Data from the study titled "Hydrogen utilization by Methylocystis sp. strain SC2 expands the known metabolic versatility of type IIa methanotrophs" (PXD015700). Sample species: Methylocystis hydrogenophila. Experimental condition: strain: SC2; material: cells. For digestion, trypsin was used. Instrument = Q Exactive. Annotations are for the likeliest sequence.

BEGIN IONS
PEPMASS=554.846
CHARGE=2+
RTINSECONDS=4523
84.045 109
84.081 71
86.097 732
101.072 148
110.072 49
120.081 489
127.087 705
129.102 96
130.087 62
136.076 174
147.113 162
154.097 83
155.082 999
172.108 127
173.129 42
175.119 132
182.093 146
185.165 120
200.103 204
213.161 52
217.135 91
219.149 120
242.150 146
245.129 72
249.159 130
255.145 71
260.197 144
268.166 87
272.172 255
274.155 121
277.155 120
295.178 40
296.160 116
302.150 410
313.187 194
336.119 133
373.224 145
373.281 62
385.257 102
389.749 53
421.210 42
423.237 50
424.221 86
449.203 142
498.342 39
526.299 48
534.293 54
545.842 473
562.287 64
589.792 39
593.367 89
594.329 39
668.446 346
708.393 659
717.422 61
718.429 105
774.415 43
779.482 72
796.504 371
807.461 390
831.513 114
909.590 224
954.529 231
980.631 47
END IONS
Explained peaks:
ion	m/z
y1 +R	175.119
y2 +P	272.172
y3 +I	385.257
y4 +L	498.342
y6 +LG	668.446
y7 +Q	796.504
y8 +I	909.590
y9 +A	980.631
b2 +QA	200.103
b3 +I	313.187
y2-NH3	255.145
y7-NH3	779.482
b2-H2O	182.093
b3-H2O	295.178
b3-NH3	296.160
b4-H2O	423.237
b4-NH3	424.221
b6-NH3	594.329
a1	101.072
a2	172.108
prec-H2O++	545.842
Imm-Q-NH3	84.045
Imm-L/I	86.097
Sequences that fit:
  QAIQLGLIPR: 0.75
  QAIQLGLLPR: 0.20
Probable second peptide in the scan: GPFVDGYLLK (2+, m/z 554.81): y1 147.113, b2 155.082, y2 260.197, b3 302.150, y3 373.281, y5 593.367, y6 708.393, y7 807.461, y8 954.529